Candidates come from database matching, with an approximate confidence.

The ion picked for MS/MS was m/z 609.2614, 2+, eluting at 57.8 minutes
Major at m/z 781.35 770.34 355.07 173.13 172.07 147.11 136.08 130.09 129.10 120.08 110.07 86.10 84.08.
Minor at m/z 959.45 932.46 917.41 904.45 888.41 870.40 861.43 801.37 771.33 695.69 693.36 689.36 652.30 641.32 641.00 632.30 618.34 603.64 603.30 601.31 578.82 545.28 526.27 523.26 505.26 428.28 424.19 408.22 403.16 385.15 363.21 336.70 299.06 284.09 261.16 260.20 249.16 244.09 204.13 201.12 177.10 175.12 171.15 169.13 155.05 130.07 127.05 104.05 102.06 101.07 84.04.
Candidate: GNEFEDYCLK - high
Precursor mass error: +1.0 ppm
Bond coverage: 7 of 9
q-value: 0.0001
Source protein: Probable ATP-dependent RNA helicase DDX6 (Ddx6, P54823)
Order not shown by the fragments: G1-N2, E5-D6
Fragment matches:
immonium E-H2O: 84.04
immonium K-NH3: 84.08
immonium L/I: 86.10
immonium E: 102.06
immonium F: 120.08
y1-H2O: 129.10
y1-NH3: 130.09
immonium Y: 136.08
y1: 147.11
b2-NH3: 155.05
b2: 172.07
y2: 260.20
b3-NH3: 284.09
y3: 363.21
y4: 526.27
y6: 770.34
y7: 917.41
Probably co-isolated: HSQAVEELADQLEQTK (3+), giving b4 424.19, b5 523.26, y5 618.34, b7 781.35, y7 861.43, y8 932.46

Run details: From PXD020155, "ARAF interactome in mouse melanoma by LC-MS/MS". Origin (species): Mus musculus. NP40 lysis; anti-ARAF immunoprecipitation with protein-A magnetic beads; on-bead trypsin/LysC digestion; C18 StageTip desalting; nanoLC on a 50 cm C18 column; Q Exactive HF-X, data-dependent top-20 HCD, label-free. Conditions of this sample: strain: NRAS-mutated mouse melanoma cells; material: cultured melanoma cells; medium: HAM F-12 with 10% fetal bovine serum; extract: anti-ARAF immunoprecipitation, on-bead tryptic digest. The enzyme used for digestion was trypsin. For these measurements the instrument was Q Exactive HF-X and fragmentation was done by HCD.